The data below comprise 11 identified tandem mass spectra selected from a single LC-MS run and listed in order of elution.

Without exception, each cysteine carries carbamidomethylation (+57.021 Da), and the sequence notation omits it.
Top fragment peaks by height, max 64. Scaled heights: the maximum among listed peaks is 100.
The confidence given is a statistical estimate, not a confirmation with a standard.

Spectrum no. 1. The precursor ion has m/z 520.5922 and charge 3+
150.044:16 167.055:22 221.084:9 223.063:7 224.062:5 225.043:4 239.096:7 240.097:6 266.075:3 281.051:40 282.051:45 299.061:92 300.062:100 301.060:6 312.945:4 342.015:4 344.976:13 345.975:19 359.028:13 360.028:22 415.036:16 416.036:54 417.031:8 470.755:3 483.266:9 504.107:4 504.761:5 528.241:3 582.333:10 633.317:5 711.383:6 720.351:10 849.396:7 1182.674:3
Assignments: 633.32: y6; 720.35: y7; 849.40: y8; 483.27: b5; 582.33: b6; 711.38: b7
ID: TRAPGVEESTAQEGK 0.90
Modified residues: none
Backbone bonds with an ion: 5 of 14
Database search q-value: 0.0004
Measured neutral mass: 1558.755 Da

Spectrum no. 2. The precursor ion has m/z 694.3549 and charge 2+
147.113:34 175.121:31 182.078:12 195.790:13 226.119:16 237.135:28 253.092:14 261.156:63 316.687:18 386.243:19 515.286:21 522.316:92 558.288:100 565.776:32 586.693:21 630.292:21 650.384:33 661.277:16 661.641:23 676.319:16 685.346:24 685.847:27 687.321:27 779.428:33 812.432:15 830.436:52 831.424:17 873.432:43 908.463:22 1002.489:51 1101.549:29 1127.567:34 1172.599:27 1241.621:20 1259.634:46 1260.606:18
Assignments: 147.11: y1; 261.16: y2; 558.29: y5; 687.32: y6; 873.43: y8; 1002.49: y9; 1101.55: y10; 1172.60: y11; 1259.63: y12; 386.24: b4; 515.29: b5; 830.44: b8; 1127.57: b11; 1241.62: b12; 812.43: b8-18; 685.35: precursor-18^2; 685.85: precursor-17^2
ID: KSAVESVEPAENK 0.99
Modified residues: none
Backbone bonds with an ion: 9 of 12
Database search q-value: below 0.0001
Measured neutral mass: 1386.695 Da

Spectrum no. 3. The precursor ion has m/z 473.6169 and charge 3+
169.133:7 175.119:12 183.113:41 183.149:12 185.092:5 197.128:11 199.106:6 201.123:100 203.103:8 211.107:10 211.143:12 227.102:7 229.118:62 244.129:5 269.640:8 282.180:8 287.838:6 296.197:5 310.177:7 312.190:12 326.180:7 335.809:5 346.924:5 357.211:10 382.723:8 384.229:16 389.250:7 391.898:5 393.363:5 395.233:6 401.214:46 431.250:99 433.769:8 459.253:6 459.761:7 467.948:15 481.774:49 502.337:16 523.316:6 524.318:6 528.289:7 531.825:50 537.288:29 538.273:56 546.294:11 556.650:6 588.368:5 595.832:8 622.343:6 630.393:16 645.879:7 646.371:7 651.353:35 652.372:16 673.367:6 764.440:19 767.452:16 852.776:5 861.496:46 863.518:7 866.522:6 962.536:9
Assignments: 175.12: y1; 389.25: y3; 502.34: y4; 630.39: y5; 767.45: y6; 384.23: y6^2; 866.52: y7; 433.77: y7^2; 531.83: y9^2; 588.37: y10^2; 645.88: y11^2; 244.13: b2; 357.21: b3; 395.23: b7^2; 523.32: y9-17^2; 227.10: b2-17; 467.95: precursor-17^3
ID: KDIPVVHQLLTR 0.99
Modified residues: none
Backbone bonds with an ion: 9 of 11
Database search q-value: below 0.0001
Measured neutral mass: 1417.829 Da
Another precursor seems to contribute: EVVETPLLHPER (3+, m/z 473.59): 229.12: b2; 401.21: y3; 538.27: y4; 651.35: y5; 764.44: y6; 861.50: y7; 962.54: y8

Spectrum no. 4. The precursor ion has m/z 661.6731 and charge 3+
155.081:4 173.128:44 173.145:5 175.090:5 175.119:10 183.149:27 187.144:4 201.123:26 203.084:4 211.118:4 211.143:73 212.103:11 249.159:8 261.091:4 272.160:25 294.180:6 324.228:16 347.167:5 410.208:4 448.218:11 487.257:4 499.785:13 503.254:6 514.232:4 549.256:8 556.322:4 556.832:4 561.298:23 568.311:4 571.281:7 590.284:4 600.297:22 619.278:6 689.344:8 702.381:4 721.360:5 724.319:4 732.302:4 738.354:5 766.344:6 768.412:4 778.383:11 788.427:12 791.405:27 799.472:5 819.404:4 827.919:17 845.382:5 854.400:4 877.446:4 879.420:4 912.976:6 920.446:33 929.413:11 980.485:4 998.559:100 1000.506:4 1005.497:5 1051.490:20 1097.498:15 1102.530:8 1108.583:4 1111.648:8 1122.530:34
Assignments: 294.18: y2; 738.35: y6; 980.49: y8; 1108.58: y9; 721.36: y12^2; 778.38: y13^2; 827.92: y14^2; 877.45: y15^2; 912.98: y16^2; 819.40: y14-17^2; 212.10: b3-18
ID: GTAVVNGEFKELSLEDFK 0.90
Modified residues: none
Backbone bonds with an ion: 9 of 17
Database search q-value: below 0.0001
Protein match: Thioredoxin-dependent peroxide reductase, mitochondrial (Prdx3, G3H7R4)
Measured neutral mass: 1981.997 Da
Another precursor seems to contribute: TVTNAVVTVPAYFNDSQR (3+, m/z 661.34): 175.12: y1; 201.12: b2; 619.28: y5; 766.34: y6; 929.41: y7; 1097.50: y9

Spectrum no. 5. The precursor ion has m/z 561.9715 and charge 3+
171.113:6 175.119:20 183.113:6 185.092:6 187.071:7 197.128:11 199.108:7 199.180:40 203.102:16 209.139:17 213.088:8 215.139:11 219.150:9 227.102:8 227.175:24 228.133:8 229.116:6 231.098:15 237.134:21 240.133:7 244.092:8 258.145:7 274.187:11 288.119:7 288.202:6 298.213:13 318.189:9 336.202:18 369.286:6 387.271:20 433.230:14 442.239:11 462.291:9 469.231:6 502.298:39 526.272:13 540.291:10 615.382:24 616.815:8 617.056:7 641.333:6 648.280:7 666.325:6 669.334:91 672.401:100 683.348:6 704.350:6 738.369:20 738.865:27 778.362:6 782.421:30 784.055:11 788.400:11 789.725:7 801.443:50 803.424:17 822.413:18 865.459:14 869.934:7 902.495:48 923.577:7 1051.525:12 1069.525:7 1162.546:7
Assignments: 175.12: y1; 288.20: y2; 387.27: y3; 502.30: y4; 615.38: y5; 672.40: y6; 801.44: y7; 902.50: y8; 237.13: b2; 336.20: b3; 540.29: b5; 669.33: b6; 782.42: b7; 442.24: b8^2; 1069.53: b10; 318.19: b3-18; 865.46: b8-18; 433.23: b8-18^2; 1051.53: b10-18; 209.14: a2; 171.11: int GL; 187.07: int GE; 197.13: int IT-18; 203.10: int TE-28; 213.09: int TE-18; 215.14: int IT; 229.12: int LD; 231.10: int TE; 288.12: int TEG
ID: HVVFGEITEGLDVLR 0.99
Modified residues: none
Backbone bonds with an ion: 12 of 14
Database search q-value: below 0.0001
Protein match: Peptidyl-prolyl cis-trans isomerase E (Ppie, G3HN81)
Measured neutral mass: 1682.893 Da

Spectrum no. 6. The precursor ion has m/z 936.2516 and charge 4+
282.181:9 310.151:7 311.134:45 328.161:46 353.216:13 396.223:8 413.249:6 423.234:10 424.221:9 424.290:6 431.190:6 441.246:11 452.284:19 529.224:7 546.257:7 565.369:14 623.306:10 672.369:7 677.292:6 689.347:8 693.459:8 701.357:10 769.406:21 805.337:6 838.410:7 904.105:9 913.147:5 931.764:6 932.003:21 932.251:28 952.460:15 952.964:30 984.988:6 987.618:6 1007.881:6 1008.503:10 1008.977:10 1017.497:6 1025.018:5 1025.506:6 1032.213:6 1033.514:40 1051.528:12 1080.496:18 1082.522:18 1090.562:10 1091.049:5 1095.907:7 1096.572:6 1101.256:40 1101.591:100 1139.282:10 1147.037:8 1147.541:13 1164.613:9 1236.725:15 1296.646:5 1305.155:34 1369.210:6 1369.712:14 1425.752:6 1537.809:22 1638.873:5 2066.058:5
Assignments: 701.36: y7; 838.41: y8; 952.46: y9; 1051.53: y10; 1164.61: y11; 1537.81: y14; 769.41: y14^2; 1638.87: y15; 984.99: y18^2; 1033.51: y19^2; 689.35: y19^3; 1305.16: y24^2; 1369.21: y25^2; 913.15: y25^3; 1425.75: y26^2; 1101.26: y31^3; 328.16: b3; 441.25: b4; 1025.02: y19-17^2; 1296.65: y24-17^2; 310.15: b3-18; 311.13: b3-17; 423.23: b4-18; 424.22: b4-17; 413.25: a4; 932.00: precursor-17^4; 282.18: int PLA; 353.22: int PLAA; 431.19: int PFAD; 452.28: int QIPL; 529.22: int PSNET; 565.37: int PLAAVI; 932.25: precursor-17^4 iso1; 1101.59: y31^3 iso1; 1369.71: y25^2 iso1
ID: QAQIPLAAVIKPFADIPSNETPLYLVNHGESGPVR 0.90
Modified residues: none
Backbone bonds with an ion: 14 of 34
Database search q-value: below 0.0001
Measured neutral mass: 3740.977 Da

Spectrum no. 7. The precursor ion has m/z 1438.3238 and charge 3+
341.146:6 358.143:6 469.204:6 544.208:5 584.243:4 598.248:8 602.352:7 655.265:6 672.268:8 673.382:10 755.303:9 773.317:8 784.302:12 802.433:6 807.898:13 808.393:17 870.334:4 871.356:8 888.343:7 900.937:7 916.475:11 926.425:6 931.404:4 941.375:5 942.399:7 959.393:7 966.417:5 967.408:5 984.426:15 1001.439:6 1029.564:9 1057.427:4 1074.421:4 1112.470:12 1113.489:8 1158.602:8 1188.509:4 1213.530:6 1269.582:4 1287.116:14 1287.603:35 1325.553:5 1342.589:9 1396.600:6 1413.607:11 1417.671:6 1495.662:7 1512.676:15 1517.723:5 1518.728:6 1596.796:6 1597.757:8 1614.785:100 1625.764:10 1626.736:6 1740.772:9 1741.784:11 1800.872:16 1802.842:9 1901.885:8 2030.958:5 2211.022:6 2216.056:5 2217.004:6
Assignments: 602.35: y5; 673.38: y6; 802.43: y7; 916.48: y8; 1029.56: y9; 1158.60: y10; 1517.72: y13; 1614.79: y14; 807.90: y14^2; 1800.87: y15; 900.94: y15^2; 1901.89: y16; 2216.06: y19; 655.27: b6; 784.30: b7; 871.36: b8; 984.43: b9; 1112.47: b10; 1213.53: b11; 1342.59: b12; 1413.61: b13; 1512.68: b14; 1625.76: b15; 1740.77: b16; 1596.80: y14-18; 1597.76: y14-17; 966.42: b9-18; 967.41: b9-17; 1325.55: b12-17; 1396.60: b13-17; 1495.66: b14-17; 341.15: int PDQ; 358.14: int PME; 469.20: int PDQQ; 544.21: int PMEGE; 598.25: int PDQQE; 672.27: int PMEGEQ; 808.39: y14^2 iso1; 1518.73: y13 iso1; 1741.78: b16 iso1
ID: ADPDQQESLQTEAVLDPMEGEQTWPTEEELNEANDLLK 0.99
Modified residues: none
Backbone bonds with an ion: 22 of 37
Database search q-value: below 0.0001
Measured neutral mass: 4311.950 Da

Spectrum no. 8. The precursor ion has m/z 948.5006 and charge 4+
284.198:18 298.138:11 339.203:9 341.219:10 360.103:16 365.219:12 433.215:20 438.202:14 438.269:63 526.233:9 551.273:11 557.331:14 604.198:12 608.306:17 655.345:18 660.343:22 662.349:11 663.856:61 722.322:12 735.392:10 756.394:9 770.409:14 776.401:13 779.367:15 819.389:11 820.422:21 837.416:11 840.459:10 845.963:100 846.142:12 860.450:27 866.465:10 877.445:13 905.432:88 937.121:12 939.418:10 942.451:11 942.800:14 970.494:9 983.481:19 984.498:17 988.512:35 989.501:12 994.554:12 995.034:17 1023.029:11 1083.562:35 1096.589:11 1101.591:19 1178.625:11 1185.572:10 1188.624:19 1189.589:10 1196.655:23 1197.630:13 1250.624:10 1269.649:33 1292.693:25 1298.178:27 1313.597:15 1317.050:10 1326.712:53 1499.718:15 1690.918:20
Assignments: 433.22: y4; 660.34: y6; 860.45: y8; 988.51: y9; 1101.59: y10; 1326.71: y12; 663.86: y12^2; 1690.92: y16; 845.96: y16^2; 1023.03: y20^2; 1298.18: y26^2; 770.41: b8; 1083.56: b11; 1196.66: b12; 756.39: y7-17; 970.49: y9-18; 655.35: y12-17^2; 866.47: b9-17; 1178.63: b12-18; 298.14: int PAE; 339.20: int LPQ; 341.22: int LNL; 365.22: int LPPG
ID: VLDLSGNALEALPPGEGLGPAEPPGLPQLQSLNLSGNR 0.90
Modified residues: none
Backbone bonds with an ion: 11 of 37
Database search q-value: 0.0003
Measured neutral mass: 3789.973 Da

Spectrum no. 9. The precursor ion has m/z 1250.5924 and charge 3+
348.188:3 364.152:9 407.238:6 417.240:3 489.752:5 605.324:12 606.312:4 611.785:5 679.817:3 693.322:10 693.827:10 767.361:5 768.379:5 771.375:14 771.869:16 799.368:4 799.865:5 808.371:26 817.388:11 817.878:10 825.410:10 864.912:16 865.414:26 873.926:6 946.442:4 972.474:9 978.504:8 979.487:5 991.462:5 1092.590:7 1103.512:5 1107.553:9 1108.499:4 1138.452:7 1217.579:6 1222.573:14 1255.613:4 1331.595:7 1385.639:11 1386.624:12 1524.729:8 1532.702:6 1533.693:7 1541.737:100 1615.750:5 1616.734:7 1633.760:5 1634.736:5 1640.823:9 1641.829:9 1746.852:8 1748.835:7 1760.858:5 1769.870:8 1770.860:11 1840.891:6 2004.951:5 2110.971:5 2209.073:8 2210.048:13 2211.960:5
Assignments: 417.24: y3; 605.32: y5; 768.38: y6; 825.41: y7; 972.47: y8; 1103.51: y9; 1217.58: y10; 1331.60: y11; 1541.74: y13; 771.38: y13^2; 1640.82: y14; 1769.87: y15; 1840.89: y16; 1386.62: y23^2; 407.24: b4; 865.41: b9; 978.50: b10; 489.75: b10^2; 1107.55: b11; 1222.57: b12; 611.79: b12^2; 1385.64: b13; 693.32: b13^2; 1532.70: b14; 1633.76: b15; 817.39: b15^2; 1746.85: b16; 873.93: b16^2; 2209.07: b20; 1616.73: b29^2; 808.37: y7-17; 1524.73: y13-17; 1255.61: y21-18^2; 1615.75: b15-18; 864.91: b16-18^2; 946.44: b17-18^2; 364.15: int YAE; 693.83: b13^2 iso1; 1533.69: b14 iso1; 1641.83: y14 iso1; 1770.86: y15 iso1
ID: HGVITGQDGIEDYFTLYAEVPLNNMFGYSTELR 0.99
Modified residues: none
Backbone bonds with an ion: 22 of 32
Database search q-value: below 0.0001
Protein match: Elongation factor G, mitochondrial (Gfm1, G3I518)
Measured neutral mass: 3748.755 Da

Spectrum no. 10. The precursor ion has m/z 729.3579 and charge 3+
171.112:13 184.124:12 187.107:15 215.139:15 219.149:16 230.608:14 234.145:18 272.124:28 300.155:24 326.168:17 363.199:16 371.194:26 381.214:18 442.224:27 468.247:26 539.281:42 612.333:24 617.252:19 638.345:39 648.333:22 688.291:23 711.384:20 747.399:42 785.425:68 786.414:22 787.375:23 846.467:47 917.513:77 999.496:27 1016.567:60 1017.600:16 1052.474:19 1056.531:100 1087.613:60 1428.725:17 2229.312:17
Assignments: 234.15: y2; 381.21: y3; 468.25: y4; 539.28: y5; 638.35: y6; 785.43: y7; 999.50: y9; 1056.53: y10; 187.11: b2; 617.25: b5; 688.29: b6; 787.38: b7; 363.20: y3-18; 171.11: int AV; 215.14: int TI; 272.12: int GDV; 300.16: int AVE
ID: VSEWDAVETIGDVFVASFSK 0.99
Modified residues: none
Backbone bonds with an ion: 12 of 19
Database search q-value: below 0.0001
Protein match: Rho guanine nucleotide exchange factor 10 (Arhgef10, A0A9J7J650)
Measured neutral mass: 2185.052 Da

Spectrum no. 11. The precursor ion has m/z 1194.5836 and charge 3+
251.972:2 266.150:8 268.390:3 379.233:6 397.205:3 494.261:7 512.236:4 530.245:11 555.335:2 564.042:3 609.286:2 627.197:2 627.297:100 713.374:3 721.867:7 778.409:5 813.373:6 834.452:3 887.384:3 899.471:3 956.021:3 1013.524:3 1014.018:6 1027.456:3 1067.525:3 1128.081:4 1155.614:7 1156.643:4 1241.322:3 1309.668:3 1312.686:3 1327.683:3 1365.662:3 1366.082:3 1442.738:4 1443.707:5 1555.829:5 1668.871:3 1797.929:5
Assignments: 530.25: y5; 627.30: y6; 813.37: y7; 1027.46: y9; 1155.61: b11; 1327.68: b13; 1442.74: b14; 721.87: b14^2; 1555.83: b15; 778.41: b15^2; 1668.87: b16; 1797.93: b17; 899.47: b17^2; 956.02: b18^2; 1013.52: b19^2; 512.24: y5-18; 609.29: y6-18; 1309.67: b13-18; 266.15: int PPA; 379.23: int PPAL; 397.21: int PALD; 494.26: int PPALD; 1014.02: b19^2 iso1
ID: TKPNIGSLMNVTADILELDVESVDVDWPPALDD 0.90
Modified residues: none
Backbone bonds with an ion: 12 of 32
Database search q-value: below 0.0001
Measured neutral mass: 3580.729 Da

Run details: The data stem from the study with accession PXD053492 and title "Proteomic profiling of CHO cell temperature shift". Material from Cricetulus griseus was analysed. Recorded for this sample: strain: CHO-K1 (monoclonal antibody producing); material: cells; medium: SFM-II; treatment: 37 °C (no shift). The protein sample was treated with trypsin for digestion. MS/MS on Orbitrap Eclipse, fragmentation by HCD.